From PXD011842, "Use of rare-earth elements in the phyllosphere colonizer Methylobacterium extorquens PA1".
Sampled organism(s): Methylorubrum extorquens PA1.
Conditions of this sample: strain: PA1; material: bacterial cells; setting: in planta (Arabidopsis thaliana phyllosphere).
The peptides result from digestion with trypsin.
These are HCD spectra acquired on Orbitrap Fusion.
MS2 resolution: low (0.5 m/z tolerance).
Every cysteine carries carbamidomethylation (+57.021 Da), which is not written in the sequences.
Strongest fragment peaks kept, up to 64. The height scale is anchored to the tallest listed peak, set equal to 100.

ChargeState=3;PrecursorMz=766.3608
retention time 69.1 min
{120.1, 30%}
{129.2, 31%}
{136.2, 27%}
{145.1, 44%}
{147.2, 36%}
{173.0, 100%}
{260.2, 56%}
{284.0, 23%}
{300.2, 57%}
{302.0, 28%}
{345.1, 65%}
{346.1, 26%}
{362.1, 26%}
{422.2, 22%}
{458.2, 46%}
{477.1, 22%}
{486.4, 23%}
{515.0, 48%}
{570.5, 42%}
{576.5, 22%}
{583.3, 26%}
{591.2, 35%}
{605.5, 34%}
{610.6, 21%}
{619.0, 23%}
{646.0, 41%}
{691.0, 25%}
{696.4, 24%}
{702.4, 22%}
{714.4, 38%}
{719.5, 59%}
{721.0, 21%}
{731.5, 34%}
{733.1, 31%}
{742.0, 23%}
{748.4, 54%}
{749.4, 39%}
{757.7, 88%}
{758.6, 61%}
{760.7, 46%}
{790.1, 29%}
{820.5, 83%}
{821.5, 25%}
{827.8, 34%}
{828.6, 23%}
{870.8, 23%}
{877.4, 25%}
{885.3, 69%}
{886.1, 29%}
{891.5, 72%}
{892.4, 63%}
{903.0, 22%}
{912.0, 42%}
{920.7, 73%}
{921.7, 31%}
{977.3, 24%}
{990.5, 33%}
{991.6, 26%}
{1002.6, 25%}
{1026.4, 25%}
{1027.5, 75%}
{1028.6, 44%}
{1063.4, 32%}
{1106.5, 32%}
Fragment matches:
147.2,y1 +K
583.3,y5
1027.5,y9
827.8,y14^2
885.3,y15^2 +D
920.7,y16^2 +A
977.3,y17^2 +L
1063.4,y19^2 +GD
173.0,b1 +(+43.01)-E
345.1,b3 +GD
458.2,b4 +L
790.1,y13-18^2
145.1,a1
760.7,parent-18^3
120.1,immonium F
136.2,immonium Y
1028.6,y9 iso1
Peptide candidates: {"(+43.01)-EGDLADGFYMQPTVFKGHNK": "40%"}
Neutral mass: 2296.061 Da